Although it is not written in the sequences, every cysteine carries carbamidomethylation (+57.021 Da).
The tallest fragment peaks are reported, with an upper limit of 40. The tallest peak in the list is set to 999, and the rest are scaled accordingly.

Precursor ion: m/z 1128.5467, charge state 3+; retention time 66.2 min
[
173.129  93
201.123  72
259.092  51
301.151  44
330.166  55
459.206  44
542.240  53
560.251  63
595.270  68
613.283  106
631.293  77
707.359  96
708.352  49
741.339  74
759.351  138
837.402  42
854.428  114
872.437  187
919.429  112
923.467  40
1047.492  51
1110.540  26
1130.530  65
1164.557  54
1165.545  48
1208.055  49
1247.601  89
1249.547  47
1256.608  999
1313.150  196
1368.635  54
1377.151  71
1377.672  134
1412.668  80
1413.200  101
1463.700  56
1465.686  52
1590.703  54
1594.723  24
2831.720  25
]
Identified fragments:
707.36	y7
919.43	y9
1047.49	y10
1249.55	y12
1164.56	y24^2
1208.06	y25^2
1256.61	y26^2
1313.15	y27^2
1377.15	y28^2
1412.67	y29^2
201.12	b2
330.17	b3
459.21	b4
560.25	b5
631.29	b6
759.35	b7
872.44	b8
1247.60	y26-H2O^2
1368.64	y28-NH3^2
542.24	b5-H2O
613.28	b6-H2O
741.34	b7-H2O
854.43	b8-H2O
1110.54	b11-NH3
173.13	a2
259.09	int EE
301.15	int TAQ
Sequence: SLEETAQLPSAPQGSRAAPTAASDQPDSAATTEK
Confidence: fairly high
Alternative assignments: none in contention
Modified residues: none
Chemical formula: C139H227N41O57
Calculated mass: 3382.6124 Da
Matched intensity: 80%
Cleavages seen: 13 of 33
Species: Homo sapiens
Neutral mass: 3382.618 Da

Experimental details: The analysed material came from Homo sapiens. Precursors were fragmented using HCD.